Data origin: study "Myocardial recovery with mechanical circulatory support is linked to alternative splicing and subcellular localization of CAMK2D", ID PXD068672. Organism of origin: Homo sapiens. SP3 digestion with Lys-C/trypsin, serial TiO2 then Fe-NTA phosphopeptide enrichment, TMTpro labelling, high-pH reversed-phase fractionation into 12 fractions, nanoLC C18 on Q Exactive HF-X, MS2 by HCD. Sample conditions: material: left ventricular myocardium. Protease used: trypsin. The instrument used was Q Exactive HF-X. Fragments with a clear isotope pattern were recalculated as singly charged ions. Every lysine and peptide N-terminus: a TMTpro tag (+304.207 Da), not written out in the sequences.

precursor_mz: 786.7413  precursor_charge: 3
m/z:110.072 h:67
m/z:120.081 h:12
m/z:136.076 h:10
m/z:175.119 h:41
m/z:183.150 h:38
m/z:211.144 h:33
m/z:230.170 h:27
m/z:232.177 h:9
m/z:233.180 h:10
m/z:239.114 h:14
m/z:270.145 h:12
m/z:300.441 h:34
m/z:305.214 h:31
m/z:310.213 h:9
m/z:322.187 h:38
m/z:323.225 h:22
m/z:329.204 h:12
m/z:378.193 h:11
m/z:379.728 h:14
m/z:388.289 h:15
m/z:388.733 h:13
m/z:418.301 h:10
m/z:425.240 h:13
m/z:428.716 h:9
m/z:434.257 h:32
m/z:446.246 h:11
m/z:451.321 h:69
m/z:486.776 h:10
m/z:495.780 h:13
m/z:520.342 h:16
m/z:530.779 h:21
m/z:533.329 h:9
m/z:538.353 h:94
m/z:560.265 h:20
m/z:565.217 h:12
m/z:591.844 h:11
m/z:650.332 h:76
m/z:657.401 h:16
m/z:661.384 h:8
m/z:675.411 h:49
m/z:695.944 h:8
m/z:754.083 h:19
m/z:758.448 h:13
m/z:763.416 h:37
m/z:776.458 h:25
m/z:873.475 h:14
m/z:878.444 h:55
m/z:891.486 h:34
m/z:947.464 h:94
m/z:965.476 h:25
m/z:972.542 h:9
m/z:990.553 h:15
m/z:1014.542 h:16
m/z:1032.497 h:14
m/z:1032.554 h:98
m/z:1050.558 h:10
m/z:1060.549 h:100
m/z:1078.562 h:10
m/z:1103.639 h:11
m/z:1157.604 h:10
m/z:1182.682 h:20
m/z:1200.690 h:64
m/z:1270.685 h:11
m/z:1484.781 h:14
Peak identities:
451.321,y1
538.353,y2
675.411,y3
776.458,y4
388.733,y4²⁺
891.486,y5
446.246,y5²⁺
990.553,y6
495.780,y6²⁺
1103.639,y7
1200.690,y8
434.257,b1
520.342,y2-H2O
657.401,y3-H2O
329.204,y3-H2O²⁺
758.448,y4-H2O
379.728,y4-H2O²⁺
873.475,y5-H2O
972.542,y6-H2O
486.776,y6-H2O²⁺
1182.682,y8-H2O
591.844,y8-H2O²⁺
947.464,b6-H3PO4
1060.549,b7-H3PO4
1157.604,b8-H3PO4
1270.685,b9-H3PO4
1484.781,b11-H3PO4
754.083,p-H3PO4³⁺
183.150,int LP-CO
211.144,int LP
239.114,int TH
310.213,int PLV
425.240,int PLVD
110.072,H immonium
305.214,intact tag
Peptide call: ET(ph)N(deam)LDSLPLVDTHSK [0.90]
Modified residues: phosphorylation on T2 and deamidation on N3
Theoretical neutral mass: 2357.2013 Da
Bond coverage: 9 of 14
Source protein: Vimentin (VIM, P08670)
Stretches of unproven order: T2-L7